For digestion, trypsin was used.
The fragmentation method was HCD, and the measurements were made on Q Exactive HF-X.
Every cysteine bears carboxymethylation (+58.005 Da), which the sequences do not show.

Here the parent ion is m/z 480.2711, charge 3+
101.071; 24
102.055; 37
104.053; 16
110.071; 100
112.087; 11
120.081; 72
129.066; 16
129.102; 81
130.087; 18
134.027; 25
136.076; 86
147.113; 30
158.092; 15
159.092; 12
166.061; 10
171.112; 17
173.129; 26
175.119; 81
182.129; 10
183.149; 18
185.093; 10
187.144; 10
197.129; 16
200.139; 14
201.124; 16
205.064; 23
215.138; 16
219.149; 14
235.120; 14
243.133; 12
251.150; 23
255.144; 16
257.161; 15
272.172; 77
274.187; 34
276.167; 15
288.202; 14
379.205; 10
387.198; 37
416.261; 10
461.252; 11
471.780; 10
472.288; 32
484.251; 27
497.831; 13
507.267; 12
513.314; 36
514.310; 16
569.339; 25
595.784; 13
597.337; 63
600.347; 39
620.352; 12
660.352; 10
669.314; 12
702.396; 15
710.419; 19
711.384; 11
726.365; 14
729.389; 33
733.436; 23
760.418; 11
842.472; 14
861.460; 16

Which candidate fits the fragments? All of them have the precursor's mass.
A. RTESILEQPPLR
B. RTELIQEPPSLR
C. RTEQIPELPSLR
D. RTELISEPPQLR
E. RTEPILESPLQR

E; RTEPILESPLQR. Matches (b and y ions) = 3 for A, 5 for B, 4 for C, 6 for D and 11 for E.

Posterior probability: 0.99
Marked peaks:
  101.071 immonium Q
  102.055 immonium E
  112.087 immonium R-NH3
  158.092 y1-NH3+
  175.119 y1+
  257.161 y4++
  387.198 b3+
  416.261 y3+
  484.251 b4+
  513.314 y4+
  569.339 a5+
  597.337 b5+
  600.347 y5+
  710.419 b6+
  711.384 y6-H2O+
  729.389 y6+
  842.472 y7+